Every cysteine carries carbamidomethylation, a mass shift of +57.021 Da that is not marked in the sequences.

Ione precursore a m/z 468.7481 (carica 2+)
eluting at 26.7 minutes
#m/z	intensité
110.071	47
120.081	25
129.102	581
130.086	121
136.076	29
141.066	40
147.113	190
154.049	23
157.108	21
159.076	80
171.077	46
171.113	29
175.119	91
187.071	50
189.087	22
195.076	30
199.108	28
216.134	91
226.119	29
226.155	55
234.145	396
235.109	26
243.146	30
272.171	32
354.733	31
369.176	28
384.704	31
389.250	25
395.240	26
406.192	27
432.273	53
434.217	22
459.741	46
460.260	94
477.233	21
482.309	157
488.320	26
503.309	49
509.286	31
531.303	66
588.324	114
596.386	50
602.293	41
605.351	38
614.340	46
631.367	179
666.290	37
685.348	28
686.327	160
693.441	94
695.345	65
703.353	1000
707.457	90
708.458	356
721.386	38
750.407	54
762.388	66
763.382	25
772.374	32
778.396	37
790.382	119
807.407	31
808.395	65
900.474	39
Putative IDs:
- RGFVAGDSK (firm, 99%)
Monoisotopic mass: 935.4825 Da
Share of listed intensity explained: 55%
Bonds covered: 5 of 8
Precursor neutral mass: 935.482 Da
Order not fixed by the main ion series: R1-V4
Ions assigned:
| m/z | ion |
|---|---|
| 120.081 | immonium F |
| 129.102 | y1-H2O |
| 130.086 | y1-NH3 |
| 147.113 | y1 |
| 171.113 | int VA |
| 216.134 | y2-H2O |
| 234.145 | y2 |
| 406.192 | y4 |
| 459.741 | precursor-H2O(2+) |
| 477.233 | y5 |
| 503.309 | a5 |
| 531.303 | b5 |
| 588.324 | b6 |
| 686.327 | b7-NH3 |
| 703.353 | b7 |
| 762.388 | a8 |
| 772.374 | b8-H2O |
| 790.382 | b8 |

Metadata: The sample was digested using trypsin. The instrument used was Orbitrap Fusion Lumos.